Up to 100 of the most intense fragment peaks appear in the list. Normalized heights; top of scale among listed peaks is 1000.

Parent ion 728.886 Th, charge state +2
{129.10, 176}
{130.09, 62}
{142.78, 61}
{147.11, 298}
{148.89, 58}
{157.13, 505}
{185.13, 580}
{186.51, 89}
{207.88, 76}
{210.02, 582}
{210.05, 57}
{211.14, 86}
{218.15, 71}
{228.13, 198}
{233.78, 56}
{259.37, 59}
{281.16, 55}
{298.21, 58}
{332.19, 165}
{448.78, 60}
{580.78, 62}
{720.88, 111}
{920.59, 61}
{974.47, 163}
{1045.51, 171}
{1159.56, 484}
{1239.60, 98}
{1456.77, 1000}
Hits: {"ALINAGHRYENAK": "very strong"}
Molecular formula: C63H101N21O19
Bond coverage: 7 of 12
Taxon: Bacillus subtilis
Order taken from the database: A1-L2, G6-E10
Fragment assignments: y1 at 147.11, y2 at 218.15, y3 at 332.19, y8 at 974.47, y9 at 1045.51, y10 at 1159.56, b2 at 185.13, b3 at 298.21, y1-H2O at 129.10, y1-NH3 at 130.09, a2 at 157.13, parent at 1456.77, internal IN at 228.13

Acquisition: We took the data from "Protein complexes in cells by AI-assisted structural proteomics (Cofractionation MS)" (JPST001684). Species: Bacillus subtilis subsp. subtilis str. 168. Conditions of this sample: strain: 168. Enzymatic digestion was performed using trypsin. Instrument: Q Exactive.